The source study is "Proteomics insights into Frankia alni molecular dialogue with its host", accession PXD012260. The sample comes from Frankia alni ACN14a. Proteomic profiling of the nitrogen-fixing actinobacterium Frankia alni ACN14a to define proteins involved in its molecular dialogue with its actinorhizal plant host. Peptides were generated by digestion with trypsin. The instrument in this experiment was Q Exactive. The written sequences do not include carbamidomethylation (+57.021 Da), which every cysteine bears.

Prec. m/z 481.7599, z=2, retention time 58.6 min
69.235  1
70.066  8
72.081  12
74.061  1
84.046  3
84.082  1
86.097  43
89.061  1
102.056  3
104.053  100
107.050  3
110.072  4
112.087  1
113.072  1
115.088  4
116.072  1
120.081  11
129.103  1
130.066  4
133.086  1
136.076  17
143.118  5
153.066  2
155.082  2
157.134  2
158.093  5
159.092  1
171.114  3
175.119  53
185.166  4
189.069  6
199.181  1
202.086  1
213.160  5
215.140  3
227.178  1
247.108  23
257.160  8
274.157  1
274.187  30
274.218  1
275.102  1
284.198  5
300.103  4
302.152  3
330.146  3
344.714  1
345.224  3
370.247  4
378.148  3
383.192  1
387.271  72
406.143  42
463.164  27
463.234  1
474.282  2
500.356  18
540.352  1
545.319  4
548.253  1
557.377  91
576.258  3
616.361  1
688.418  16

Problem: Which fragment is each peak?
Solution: 104.05 -> M immonium, 557.38 -> y5, 387.27 -> y3, 175.12 -> y1, 86.10 -> L/I immonium, 406.14 -> b3, 274.19 -> y2, 463.16 -> b4, 247.11 -> a2, 500.36 -> y4, 136.08 -> Y immonium, 688.42 -> y6, 72.08 -> V immonium, 257.16 -> y2-NH3, 189.07 -> internal MG, 158.09 -> y1-NH3, 143.12 -> internal GL-CO, 213.16 -> internal LV, 284.20 -> internal GLL, 185.17 -> internal LV-CO, 370.25 -> y3-NH3, 171.11 -> internal GL, 84.05 -> a1, 302.15 -> internal MGL, 378.15 -> a3, 344.71 -> y6++, 540.35 -> y5-NH3, 275.10 -> b2, 112.09 -> R-NH3 immonium

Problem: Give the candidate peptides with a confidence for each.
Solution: [Gln->pyro-Glu]-QYMGLLVR
Conf.: 0.99

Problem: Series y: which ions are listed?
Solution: y1, y2, y3, y4, y5 and y6.

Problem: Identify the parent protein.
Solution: Uncharacterized protein (FRAAL2211, Q0RNM6), residues 164 to 171.